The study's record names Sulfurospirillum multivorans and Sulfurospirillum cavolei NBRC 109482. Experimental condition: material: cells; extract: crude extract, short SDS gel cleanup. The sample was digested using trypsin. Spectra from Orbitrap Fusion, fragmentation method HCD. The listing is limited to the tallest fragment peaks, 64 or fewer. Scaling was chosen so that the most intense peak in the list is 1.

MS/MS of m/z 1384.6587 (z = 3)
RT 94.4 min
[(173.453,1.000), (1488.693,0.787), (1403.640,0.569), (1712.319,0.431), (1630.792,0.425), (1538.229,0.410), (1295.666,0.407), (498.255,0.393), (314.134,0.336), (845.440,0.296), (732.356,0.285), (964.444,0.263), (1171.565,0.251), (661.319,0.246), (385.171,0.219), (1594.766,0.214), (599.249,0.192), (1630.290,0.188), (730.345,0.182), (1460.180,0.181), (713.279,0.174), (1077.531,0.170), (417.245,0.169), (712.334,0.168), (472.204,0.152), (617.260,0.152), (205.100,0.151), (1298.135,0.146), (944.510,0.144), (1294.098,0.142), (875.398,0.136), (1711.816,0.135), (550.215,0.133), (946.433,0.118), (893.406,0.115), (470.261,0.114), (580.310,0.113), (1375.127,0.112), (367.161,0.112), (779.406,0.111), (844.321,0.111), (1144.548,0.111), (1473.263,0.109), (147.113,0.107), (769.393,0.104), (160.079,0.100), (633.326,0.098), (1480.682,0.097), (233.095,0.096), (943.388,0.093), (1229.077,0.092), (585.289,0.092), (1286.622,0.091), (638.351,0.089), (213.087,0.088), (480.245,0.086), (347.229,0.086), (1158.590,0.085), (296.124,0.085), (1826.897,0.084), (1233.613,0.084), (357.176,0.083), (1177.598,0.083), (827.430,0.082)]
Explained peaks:
147.113 y1
205.100 a2
213.087 int(PD)
233.095 b2
296.124 int(TPD-H2O)
314.134 int(TPD)
385.171 int(PDTA)
417.245 y5
498.255 int(PDTAL)
580.310 y6
599.249 b6-H2O
617.260 b6
661.319 int(PDTALY)
712.334 b7-H2O
730.345 b7
779.406 y8
875.398 b8-H2O
893.406 b8
946.433 b9-H2O
964.444 b9
1077.531 b10
1144.548 y11
1158.590 b11-H2O
1171.565 y21++
1229.077 y22++
1233.613 b12
1375.127 y24++
1403.640 y25++
1460.180 y26++
1488.693 y27++
1538.229 y28++
1594.766 y29++
1630.290 y30++
1630.792 y30++ isotope
1711.816 y31++
1712.319 y31++ isotope
Ranked matches:
#1 MTPDTALYALVGIGYEDLSNEQLQNRDSMFAQYGGGVK (good)
Modified residues: none; Molecular formula: C181H279N47O61S2; Precursor mass error: -1.8 ppm; Cleavages seen: 17 of 37; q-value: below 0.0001; Source protein: Outer membrane peptidoglycan-binding protein (SMUL_2633, A0AA86ANZ5); Residues: 98-135; Taxon: Sulfurospirillum multivorans; Measured neutral mass: 4150.954 Da; Stretches of unproven order: M1-T2, P3-A6, Y15-E16, L18-D27, S28-F30, A31-Q32, G34-V37